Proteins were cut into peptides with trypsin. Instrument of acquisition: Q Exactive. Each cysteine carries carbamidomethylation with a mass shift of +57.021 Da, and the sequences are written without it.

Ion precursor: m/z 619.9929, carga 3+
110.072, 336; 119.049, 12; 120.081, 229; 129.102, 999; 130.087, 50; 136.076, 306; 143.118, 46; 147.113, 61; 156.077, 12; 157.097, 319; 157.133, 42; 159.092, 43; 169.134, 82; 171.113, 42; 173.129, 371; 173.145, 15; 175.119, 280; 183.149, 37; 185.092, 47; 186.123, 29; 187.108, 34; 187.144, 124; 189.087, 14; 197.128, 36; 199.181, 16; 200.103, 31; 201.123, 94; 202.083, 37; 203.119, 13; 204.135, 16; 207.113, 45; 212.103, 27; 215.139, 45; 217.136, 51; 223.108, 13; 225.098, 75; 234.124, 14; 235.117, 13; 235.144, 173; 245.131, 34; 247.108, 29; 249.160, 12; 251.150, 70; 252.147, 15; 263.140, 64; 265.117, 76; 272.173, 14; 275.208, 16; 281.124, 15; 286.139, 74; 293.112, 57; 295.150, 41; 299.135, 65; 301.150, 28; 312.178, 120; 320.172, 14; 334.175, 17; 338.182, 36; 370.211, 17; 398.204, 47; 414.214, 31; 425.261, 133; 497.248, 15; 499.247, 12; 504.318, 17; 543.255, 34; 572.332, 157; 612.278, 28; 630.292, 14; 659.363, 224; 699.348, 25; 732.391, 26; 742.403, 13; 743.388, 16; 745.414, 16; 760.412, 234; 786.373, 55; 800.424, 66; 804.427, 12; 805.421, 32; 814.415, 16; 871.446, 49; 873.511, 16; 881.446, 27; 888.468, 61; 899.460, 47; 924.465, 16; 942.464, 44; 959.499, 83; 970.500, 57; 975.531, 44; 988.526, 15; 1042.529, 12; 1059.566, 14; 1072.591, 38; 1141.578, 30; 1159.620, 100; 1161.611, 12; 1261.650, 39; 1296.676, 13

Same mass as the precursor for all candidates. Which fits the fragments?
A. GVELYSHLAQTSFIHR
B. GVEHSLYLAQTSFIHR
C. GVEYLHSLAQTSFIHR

It is C, GVEYLHSLAQTSFIHR. Matched fragment ions of the b and y series: 15 for A, 15 for B and 17 for C.

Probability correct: 99%
Matched peaks:
110.072 → imm H
120.081 → imm F
129.102 → a(2)
136.076 → imm Y
157.097 → b(2)
173.129 → int(SL-CO)
175.119 → y(1)
189.087 → int(TS)
200.103 → int(AQ)
201.123 → int(SL)
225.098 → int(HS)
251.150 → int(LH)
265.117 → int(EY-CO)
286.139 → b(3)
293.112 → int(EY)
295.150 → y(2)-NH3
301.150 → int(AQT)
312.178 → y(2)
320.172 → int(LHS-H2O)
338.182 → int(LHS)
414.214 → int(YLH)
425.261 → y(3)
543.255 → int(EYLH)
572.332 → y(4)
659.363 → y(5)
699.348 → b(6)
742.403 → y(6)-H2O
743.388 → y(6)-NH3
760.412 → y(6)
786.373 → b(7)
871.446 → y(7)-NH3
881.446 → b(8)-H2O
888.468 → y(7)
899.460 → b(8)
959.499 → y(8)
970.500 → b(9)
1072.591 → y(9)
1159.620 → y(10)
1296.676 → y(11)